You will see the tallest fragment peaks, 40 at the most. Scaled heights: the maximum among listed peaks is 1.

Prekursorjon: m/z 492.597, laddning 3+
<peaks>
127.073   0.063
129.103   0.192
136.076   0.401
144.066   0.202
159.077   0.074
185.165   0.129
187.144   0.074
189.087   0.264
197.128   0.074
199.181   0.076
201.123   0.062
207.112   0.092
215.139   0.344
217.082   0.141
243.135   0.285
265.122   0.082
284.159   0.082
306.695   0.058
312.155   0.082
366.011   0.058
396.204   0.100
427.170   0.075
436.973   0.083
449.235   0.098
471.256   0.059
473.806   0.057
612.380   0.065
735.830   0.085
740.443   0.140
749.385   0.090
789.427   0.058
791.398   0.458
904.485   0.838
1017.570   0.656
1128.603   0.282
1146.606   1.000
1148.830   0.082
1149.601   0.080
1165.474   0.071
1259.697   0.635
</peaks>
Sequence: DTIEIITDRQSGK
Reliability: probable
Modified residues: none
Matched intensity: 69%
From protein: Heterogeneous nuclear ribonucleoproteins A2/B1 (HNRNPA2B1, P22626)
Protein positions: 139-151
Precursor neutral mass: 1474.769 Da
Stretches of unproven order: D1-T2, T7-K13
Ions assigned:
y1-H2O	129.10
internal TI-CO	187.14
a2	189.09
internal TI-H2O	197.13
internal TI	215.14
b2	217.08
internal IE	243.14
b3-H2O	312.16
y7²⁺	396.20
y7	791.40
y8	904.49
y9	1017.57
y10-H2O	1128.60
y10	1146.61
y11	1259.70

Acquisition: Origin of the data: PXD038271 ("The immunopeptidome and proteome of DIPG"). Sampled organism(s): Homo sapiens. The peptides were not produced by a protease digestion step.